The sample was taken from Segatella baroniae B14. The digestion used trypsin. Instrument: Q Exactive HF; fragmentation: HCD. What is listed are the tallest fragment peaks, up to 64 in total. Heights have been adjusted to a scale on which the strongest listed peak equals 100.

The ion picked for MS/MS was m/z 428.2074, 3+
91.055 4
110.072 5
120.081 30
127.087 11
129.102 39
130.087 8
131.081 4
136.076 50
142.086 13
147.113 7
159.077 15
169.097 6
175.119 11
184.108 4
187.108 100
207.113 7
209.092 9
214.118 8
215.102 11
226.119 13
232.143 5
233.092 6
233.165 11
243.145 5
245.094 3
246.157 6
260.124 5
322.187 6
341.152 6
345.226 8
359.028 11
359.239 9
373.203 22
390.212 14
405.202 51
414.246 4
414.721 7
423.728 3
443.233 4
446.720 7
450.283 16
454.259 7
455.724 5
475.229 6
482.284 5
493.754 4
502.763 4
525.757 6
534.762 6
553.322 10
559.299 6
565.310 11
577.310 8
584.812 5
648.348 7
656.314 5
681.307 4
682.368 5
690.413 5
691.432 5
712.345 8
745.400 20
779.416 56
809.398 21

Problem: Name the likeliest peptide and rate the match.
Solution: DVTGTPM[+15.9949]DFRK
ID confidence: 0.99
Alternative assignments: none found

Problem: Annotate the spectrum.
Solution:
F immonium	120.081
y1-H2O	129.102
y1-NH3	130.087
y1	147.113
a2	187.108
b2	215.102
internal TGT	260.124
y6-CH4SO++	373.203
y6++	405.202
y7-CH4SO++	423.728
y7-H2O++	446.720
y3	450.283
y7++	455.724
y8-H2O++	475.229
y9-CH4SO++	502.763
y9-H2O++	525.757
y9++	534.762
y4	565.310
y5-CH4SO	648.348
y5	712.345
y6-CH4SO	745.400
y6	809.398
Probable second peptide in the scan: IFNKPEAHIGR (3+, m/z 427.91): y1 175.119, y2 232.143, y3 345.226, y4 482.284, y5 553.322, y6 682.368, y7 779.416